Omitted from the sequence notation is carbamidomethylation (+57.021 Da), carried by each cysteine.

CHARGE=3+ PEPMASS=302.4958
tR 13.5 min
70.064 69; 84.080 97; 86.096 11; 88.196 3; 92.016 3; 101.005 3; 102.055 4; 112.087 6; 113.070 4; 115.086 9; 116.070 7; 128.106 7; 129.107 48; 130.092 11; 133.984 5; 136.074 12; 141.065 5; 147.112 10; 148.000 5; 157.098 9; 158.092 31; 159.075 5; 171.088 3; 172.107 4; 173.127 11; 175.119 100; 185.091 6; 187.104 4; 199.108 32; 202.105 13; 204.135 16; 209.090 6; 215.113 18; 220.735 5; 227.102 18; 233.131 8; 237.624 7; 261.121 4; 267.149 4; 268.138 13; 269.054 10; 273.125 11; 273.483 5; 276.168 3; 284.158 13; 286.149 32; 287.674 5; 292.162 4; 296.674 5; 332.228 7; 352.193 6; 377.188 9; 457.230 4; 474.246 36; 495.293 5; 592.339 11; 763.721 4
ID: SPEPYKGK
Reliability: almost certain
PTMs: none
Calculated mass: 904.4654 Da
Cleavages seen: 7 of 7
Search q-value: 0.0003
Neutral mass: 904.466 Da
Residues the ladder does not order: none
Fragment annotation:
imm(K-NH3): 84.08
imm(P): 70.06
y2: 204.14
imm(Y): 136.07
y5: 592.34
y1: 147.11
a2: 157.10
y3: 332.23
y6-H2O^2+: 352.19
b2: 185.09
y5^2+: 296.67
y7^3+: 273.48
y4: 495.29
imm(E): 102.06

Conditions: Origin (species): Streptococcus pneumoniae TIGR4. Experimental condition: strain: TIGR4; material: purified 70S ribosome; extract: in-gel trypsin digest, three gel slices. Digested with trypsin. Spectra from Q Exactive HF.